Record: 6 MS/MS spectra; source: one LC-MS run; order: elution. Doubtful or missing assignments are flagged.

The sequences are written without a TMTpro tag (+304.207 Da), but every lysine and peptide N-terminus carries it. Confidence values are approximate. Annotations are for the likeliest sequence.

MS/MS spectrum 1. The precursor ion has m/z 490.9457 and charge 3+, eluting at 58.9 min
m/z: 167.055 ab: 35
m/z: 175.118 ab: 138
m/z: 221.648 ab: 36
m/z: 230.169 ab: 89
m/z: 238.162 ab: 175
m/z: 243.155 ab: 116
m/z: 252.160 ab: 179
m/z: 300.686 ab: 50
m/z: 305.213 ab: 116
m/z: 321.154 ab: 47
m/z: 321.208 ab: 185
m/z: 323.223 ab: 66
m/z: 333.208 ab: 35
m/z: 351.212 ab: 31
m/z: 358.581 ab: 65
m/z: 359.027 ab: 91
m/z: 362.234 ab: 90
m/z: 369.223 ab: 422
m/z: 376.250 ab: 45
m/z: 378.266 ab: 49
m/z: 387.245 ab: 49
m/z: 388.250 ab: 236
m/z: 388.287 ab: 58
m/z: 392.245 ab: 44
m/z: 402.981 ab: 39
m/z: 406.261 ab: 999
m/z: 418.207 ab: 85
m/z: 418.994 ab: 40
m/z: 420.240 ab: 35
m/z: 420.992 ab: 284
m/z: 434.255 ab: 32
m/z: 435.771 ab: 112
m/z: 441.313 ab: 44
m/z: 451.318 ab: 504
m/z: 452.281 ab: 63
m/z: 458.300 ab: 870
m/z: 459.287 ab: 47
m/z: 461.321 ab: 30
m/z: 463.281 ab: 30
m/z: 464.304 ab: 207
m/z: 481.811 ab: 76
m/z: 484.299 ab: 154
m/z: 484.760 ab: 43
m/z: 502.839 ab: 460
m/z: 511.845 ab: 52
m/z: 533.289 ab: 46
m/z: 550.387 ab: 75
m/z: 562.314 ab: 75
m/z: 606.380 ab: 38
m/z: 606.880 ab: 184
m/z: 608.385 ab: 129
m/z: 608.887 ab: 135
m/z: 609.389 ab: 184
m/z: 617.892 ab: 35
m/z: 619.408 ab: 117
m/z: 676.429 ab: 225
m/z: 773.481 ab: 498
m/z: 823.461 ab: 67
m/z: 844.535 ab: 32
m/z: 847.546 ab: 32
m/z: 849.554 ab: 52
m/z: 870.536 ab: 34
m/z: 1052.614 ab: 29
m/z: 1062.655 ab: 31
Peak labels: [(305.21, "tag ion"), (378.27, "a1"), (387.25, "y5-H3PO4^2+"), (406.26, "b1"), (435.77, "y6-H3PO4^2+"), (451.32, "y1"), (484.30, "y7-H3PO4^2+"), (484.76, "y6^2+"), (533.29, "y7^2+"), (550.39, "y2"), (619.41, "y3-H3PO4"), (676.43, "y4-H3PO4"), (773.48, "y5-H3PO4"), (823.46, "b6-H3PO4"), (870.54, "y6-H3PO4")]
Proposed peptide: TPPPGS(ph)VK (confidence 98%)
Bonds covered: 4 of 7

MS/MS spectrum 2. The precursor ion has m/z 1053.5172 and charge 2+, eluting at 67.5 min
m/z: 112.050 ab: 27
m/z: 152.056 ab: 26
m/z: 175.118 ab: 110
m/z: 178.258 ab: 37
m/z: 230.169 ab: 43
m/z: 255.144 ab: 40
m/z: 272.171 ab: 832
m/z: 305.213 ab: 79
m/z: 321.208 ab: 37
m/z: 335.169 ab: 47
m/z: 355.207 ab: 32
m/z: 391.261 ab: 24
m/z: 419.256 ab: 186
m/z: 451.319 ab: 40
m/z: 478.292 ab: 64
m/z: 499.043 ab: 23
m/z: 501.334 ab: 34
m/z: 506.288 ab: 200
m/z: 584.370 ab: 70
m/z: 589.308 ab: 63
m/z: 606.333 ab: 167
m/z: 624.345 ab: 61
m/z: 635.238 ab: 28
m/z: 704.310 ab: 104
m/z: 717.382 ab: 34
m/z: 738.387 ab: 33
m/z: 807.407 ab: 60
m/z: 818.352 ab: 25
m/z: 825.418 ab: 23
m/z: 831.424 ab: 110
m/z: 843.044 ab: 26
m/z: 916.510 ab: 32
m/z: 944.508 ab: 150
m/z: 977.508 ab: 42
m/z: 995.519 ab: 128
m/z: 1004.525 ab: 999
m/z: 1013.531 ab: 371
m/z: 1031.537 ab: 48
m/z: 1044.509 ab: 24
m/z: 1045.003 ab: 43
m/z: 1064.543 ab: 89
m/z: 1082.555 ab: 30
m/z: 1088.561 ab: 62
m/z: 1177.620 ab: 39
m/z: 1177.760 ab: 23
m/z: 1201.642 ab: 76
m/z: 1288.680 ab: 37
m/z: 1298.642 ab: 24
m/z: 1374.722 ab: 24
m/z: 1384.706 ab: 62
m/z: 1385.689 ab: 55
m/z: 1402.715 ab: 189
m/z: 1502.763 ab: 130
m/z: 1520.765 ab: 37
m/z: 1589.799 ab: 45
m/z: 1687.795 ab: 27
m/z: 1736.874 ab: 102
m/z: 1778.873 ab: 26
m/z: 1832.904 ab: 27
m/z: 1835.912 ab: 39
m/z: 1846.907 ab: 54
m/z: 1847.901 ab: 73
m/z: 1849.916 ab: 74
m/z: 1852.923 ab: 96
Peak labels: [(175.12, "y1"), (255.14, "y2-NH3"), (272.17, "y2"), (305.21, "tag ion"), (355.21, "y3-H3PO4"), (391.26, "a1"), (419.26, "b1"), (478.29, "a2"), (506.29, "b2"), (606.33, "y6-H3PO4"), (704.31, "y6"), (717.38, "b4"), (807.41, "y8-H3PO4"), (818.35, "y7"), (831.42, "b5"), (916.51, "a6"), (944.51, "b6"), (977.51, "y10-H3PO4"), (1004.53, "precursor-H3PO4^2+"), (1013.53, "b7-H2O"), (1031.54, "b7"), (1044.51, "precursor-H2O^2+"), (1045.00, "precursor-NH3^2+"), (1064.54, "y11-H3PO4"), (1088.56, "b8"), (1177.62, "y12-H3PO4"), (1201.64, "b9"), (1288.68, "b10"), (1374.72, "a11"), (1384.71, "b11-H2O"), (1385.69, "b11-NH3"), (1402.72, "b11"), (1502.76, "y15-H3PO4"), (1589.80, "y16-H3PO4"), (1736.87, "b15-H3PO4")]
Proposed peptide: NSPNNISGISNPPGT(ph)PR (confidence 99%)
Bonds covered: 12 of 16

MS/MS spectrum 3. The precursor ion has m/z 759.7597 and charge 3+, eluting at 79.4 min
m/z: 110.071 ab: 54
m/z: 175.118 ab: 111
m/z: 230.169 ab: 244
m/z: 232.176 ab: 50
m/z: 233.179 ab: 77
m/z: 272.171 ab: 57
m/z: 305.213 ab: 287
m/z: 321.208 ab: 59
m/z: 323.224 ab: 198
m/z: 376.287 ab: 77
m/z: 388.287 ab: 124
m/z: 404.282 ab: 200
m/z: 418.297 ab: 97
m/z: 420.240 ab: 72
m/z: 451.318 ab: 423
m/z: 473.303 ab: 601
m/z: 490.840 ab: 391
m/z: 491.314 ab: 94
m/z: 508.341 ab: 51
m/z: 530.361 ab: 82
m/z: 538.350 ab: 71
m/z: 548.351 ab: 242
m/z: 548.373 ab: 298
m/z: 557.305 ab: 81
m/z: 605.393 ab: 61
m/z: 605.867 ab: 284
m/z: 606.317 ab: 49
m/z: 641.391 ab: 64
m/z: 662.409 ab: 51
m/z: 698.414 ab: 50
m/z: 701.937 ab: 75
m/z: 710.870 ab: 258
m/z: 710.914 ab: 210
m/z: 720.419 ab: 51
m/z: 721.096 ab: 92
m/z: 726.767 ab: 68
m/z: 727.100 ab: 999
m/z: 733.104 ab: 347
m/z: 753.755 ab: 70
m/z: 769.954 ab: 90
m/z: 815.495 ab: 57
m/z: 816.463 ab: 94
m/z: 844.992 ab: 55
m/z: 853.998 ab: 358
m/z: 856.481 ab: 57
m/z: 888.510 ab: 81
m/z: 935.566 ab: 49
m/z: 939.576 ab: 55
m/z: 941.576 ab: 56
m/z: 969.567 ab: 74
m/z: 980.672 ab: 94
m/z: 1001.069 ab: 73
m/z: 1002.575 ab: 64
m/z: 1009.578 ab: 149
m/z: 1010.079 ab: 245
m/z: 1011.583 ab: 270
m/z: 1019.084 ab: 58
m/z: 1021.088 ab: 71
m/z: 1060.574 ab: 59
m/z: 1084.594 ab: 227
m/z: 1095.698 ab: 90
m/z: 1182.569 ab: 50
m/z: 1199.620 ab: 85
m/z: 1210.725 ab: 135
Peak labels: [(305.21, "tag ion"), (376.29, "a1"), (404.28, "b1"), (451.32, "y1"), (473.30, "b2-H3PO4"), (490.84, "y3^2+"), (530.36, "y2-H2O"), (548.35, "y4^2+"), (548.37, "y2"), (605.87, "y5^2+"), (641.39, "b4-H3PO4"), (662.41, "y6^2+"), (698.41, "b5-H3PO4"), (727.10, "precursor-H3PO4^3+"), (753.76, "precursor-H2O^3+"), (769.95, "y9^2+"), (816.46, "b11-H3PO4^2+"), (844.99, "y11-H2O^2+"), (854.00, "y11^2+"), (856.48, "b7-H3PO4"), (888.51, "y12-H3PO4^2+"), (969.57, "b8-H3PO4"), (980.67, "y3"), (1084.59, "b9-H3PO4"), (1095.70, "y4"), (1182.57, "b9"), (1199.62, "b10-H3PO4"), (1210.73, "y5")]
Proposed peptide: VS(ph)PAGGTLDDKPK (confidence 95%)
Bonds covered: 9 of 12

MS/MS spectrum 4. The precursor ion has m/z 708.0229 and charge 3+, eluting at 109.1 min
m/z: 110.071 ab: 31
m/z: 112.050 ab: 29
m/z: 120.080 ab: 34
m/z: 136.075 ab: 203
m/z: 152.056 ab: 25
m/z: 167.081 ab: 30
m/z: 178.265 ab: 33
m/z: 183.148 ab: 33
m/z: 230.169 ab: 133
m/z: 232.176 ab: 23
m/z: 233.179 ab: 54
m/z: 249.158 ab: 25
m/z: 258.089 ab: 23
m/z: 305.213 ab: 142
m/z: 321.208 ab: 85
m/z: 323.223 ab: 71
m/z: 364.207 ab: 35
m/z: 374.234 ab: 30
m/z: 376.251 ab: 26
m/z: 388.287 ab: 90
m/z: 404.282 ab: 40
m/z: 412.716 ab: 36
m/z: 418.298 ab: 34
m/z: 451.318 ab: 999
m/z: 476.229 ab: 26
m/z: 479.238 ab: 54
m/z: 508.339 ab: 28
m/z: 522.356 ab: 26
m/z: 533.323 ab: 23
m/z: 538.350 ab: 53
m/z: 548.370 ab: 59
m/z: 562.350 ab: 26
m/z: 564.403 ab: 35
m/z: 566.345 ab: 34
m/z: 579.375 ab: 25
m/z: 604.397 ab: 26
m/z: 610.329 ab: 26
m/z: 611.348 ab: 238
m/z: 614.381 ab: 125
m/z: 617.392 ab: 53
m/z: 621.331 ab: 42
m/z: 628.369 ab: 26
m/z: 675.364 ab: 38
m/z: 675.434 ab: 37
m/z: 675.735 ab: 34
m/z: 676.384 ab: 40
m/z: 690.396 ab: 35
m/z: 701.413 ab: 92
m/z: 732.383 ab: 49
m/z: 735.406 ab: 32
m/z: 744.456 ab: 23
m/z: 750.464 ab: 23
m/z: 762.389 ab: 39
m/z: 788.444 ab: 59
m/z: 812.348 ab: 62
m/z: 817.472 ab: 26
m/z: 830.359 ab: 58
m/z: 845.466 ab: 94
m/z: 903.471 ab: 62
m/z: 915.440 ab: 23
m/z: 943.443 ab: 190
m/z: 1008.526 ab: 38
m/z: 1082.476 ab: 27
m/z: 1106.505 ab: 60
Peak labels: [(136.08, "Imm-Y"), (305.21, "tag ion"), (451.32, "y1"), (614.38, "y2"), (675.36, "y9^2+"), (701.41, "y3"), (732.38, "b5-H3PO4"), (788.44, "y4"), (812.35, "b5-H2O"), (830.36, "b5"), (845.47, "b6-H3PO4"), (903.47, "y5"), (943.44, "b6"), (1008.53, "b7-H3PO4"), (1106.51, "b7")]
Proposed peptide: S(ph)VDSGIYLDSSYK (confidence 60%) / SVDS(ph)GIYLDSSYK (confidence 30%)
Same sequence; the site is what is uncertain.

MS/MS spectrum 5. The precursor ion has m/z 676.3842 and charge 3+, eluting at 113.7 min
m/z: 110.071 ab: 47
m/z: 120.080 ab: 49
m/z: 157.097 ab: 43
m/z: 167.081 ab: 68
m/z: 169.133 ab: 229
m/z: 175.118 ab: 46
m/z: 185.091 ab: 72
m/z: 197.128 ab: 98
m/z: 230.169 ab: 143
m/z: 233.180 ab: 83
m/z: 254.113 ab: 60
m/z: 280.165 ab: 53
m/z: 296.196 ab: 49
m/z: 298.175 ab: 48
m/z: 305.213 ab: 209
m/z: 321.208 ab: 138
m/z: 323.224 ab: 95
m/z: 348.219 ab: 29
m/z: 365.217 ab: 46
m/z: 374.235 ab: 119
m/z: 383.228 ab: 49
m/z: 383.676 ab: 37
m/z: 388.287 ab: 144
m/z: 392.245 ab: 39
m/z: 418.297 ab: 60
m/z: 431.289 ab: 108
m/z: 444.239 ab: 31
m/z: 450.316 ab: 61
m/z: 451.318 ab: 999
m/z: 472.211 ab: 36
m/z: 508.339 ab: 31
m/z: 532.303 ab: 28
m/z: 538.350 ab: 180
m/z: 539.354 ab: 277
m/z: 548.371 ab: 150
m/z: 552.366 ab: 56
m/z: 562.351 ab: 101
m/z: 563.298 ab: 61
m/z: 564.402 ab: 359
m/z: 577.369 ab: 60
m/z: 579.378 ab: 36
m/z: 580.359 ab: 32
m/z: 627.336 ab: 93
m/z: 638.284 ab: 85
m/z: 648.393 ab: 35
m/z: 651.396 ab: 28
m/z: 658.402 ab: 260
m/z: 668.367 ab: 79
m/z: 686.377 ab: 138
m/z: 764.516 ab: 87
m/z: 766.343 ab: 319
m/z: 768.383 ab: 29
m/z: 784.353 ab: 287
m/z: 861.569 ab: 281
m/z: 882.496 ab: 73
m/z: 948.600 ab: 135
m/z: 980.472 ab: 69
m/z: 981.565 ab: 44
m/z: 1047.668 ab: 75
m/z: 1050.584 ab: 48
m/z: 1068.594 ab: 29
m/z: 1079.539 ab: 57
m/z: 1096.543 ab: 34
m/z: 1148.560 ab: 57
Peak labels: [(157.10, "internal PS-CO"), (167.08, "internal PS-H2O"), (169.13, "internal PV-CO"), (185.09, "internal PS"), (197.13, "internal PV"), (280.17, "internal PSL-H2O"), (296.20, "internal PVV"), (298.18, "internal PSL"), (305.21, "tag ion"), (383.23, "internal PVVS"), (431.29, "y5^2+"), (451.32, "y1"), (472.21, "b1"), (564.40, "y2"), (638.28, "b3-H2O"), (686.38, "b4-H3PO4"), (764.52, "y4"), (766.34, "b4-H2O"), (784.35, "b4"), (861.57, "y5"), (882.50, "b6-H3PO4"), (948.60, "y6"), (980.47, "b6"), (981.57, "b7-H3PO4"), (1047.67, "y7"), (1068.59, "b8-H3PO4"), (1079.54, "b7"), (1148.56, "b8-H2O")]
Proposed peptide: S(ph)PSQPVVSPSLIK (confidence 98%)
Bonds covered: 8 of 12

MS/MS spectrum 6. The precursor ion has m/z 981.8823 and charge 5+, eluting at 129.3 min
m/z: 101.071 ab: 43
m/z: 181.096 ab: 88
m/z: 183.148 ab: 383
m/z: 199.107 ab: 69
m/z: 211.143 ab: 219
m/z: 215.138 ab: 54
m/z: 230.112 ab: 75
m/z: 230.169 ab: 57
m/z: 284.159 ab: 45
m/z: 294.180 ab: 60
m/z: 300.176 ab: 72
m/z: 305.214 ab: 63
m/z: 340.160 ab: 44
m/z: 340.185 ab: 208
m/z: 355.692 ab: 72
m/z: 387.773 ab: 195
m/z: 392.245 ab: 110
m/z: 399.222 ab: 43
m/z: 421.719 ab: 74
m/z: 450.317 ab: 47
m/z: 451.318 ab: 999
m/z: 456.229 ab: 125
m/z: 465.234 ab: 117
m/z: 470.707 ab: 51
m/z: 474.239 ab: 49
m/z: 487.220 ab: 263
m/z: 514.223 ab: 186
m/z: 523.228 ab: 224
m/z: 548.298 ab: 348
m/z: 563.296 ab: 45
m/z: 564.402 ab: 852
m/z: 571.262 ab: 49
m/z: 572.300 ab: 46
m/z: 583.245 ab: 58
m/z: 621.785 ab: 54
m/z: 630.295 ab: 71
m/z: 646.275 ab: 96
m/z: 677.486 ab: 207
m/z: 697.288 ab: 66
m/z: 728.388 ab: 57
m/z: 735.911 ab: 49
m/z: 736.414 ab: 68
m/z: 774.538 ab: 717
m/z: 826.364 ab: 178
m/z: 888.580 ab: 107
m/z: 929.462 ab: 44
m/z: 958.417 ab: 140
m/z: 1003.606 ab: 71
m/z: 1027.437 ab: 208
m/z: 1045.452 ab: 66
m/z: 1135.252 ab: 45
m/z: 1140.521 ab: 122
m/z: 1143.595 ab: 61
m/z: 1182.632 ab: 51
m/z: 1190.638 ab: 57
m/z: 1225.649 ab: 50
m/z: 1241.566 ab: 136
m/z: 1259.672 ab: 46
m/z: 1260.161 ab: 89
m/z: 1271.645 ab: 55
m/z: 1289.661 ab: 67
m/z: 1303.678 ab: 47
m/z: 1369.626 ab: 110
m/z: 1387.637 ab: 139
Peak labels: [(101.07, "Imm-Q"), (181.10, "internal PT-H2O"), (183.15, "internal PI-CO"), (199.11, "internal PT"), (211.14, "internal PI"), (215.14, "internal LT"), (230.11, "internal TQ"), (305.21, "tag ion"), (340.16, "internal GPGQ"), (340.19, "internal PIE"), (387.77, "y4^2+"), (392.25, "b1"), (399.22, "internal PTLS"), (451.32, "y1"), (487.22, "internal PIEM(ox)"), (548.30, "b3-H3PO4"), (564.40, "y2"), (646.28, "b3"), (677.49, "y3"), (735.91, "y11^2+"), (736.41, "y11^2+ isotope"), (774.54, "y4"), (826.36, "b5-H2O"), (888.58, "y5"), (958.42, "b6"), (1003.61, "y6"), (1027.44, "b7-H2O"), (1045.45, "b7"), (1140.52, "b8-H2O"), (1190.64, "y19^2+"), (1241.57, "b9-H2O"), (1289.66, "b10-H3PO4"), (1369.63, "b10-H2O"), (1387.64, "b10")]
Proposed peptide: SSS(ph)PTNSLTQPIEM(ox)PTLSSS(ph)PTEERPTVGPGQQDNPLLK (confidence 40%) / SS(ph)SPTNSLTQPIEM(ox)PTLSSS(ph)PTEERPTVGPGQQDNPLLK (confidence 10%) / SSS(ph)PTNSLTQPIEM(ox)PTLS(ph)SSPTEERPTVGPGQQDNPLLK (confidence 10%) / SSS(ph)PTNSLTQPIEM(ox)PTLSS(ph)SPTEERPTVGPGQQDNPLLK (confidence 10%)
Same sequence; the site is what is uncertain.

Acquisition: Sample conditions: fraction: 1. Digestion was done with trypsin. These are HCD spectra.